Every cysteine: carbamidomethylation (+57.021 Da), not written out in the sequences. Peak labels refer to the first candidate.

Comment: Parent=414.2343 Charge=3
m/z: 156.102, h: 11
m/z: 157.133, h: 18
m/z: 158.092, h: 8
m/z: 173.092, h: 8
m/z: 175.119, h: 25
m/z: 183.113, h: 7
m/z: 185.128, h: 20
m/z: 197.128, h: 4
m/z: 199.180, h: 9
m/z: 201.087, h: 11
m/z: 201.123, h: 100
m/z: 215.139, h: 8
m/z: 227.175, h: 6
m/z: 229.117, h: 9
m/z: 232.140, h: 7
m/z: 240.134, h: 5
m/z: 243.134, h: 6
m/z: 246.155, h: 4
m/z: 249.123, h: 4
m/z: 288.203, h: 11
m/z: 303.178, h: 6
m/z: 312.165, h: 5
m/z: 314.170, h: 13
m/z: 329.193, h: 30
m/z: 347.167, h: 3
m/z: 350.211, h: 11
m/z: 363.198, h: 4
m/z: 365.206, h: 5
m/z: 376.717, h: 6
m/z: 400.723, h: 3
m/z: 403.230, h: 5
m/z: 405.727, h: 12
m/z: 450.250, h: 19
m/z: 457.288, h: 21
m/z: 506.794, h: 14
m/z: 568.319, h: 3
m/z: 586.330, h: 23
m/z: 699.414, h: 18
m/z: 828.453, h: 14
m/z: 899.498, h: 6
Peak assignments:
175.119	y1
232.140	y2
329.193	y3
457.288	y4
586.330	y5
699.414	y6
350.211	y6²⁺
828.453	y7
899.498	y8
450.250	y8²⁺
506.794	y9²⁺
229.117	b2
158.092	y1-NH3
312.165	y3-NH3
568.319	y5-H2O
405.727	y7-H2O²⁺
201.123	a2
157.133	LA-CO internal
173.092	AE-CO internal
185.128	LA internal
199.180	IL-CO internal
201.087	AE internal
215.139	EL-CO internal
227.175	IL internal
243.134	EL internal
314.170	LAE internal
Putative peptide: DILAELEKPGR
Confidence: confident, 99%
Modifications: none
Calculated mass: 1239.6823 Da
Precursor mass error: -1.0 ppm
Intensity explained: 84%
Bonds covered: 9 of 10
Source protein: Small ribosomal subunit protein bS1 (SPOA0306, Q5LKS3)
Protein positions: 611-621
Neutral mass: 1239.681 Da
Order taken from the database: D1-I2

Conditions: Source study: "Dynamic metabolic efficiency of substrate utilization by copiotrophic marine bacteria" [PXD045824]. Species in the dataset: Alteromonas macleodii and Ruegeria pomeroyi DSS-3. The sample: strain: DSS-3; material: cells; medium: glucose + acetate. Proteolysis: trypsin. What were the spectra measured on? Orbitrap Fusion.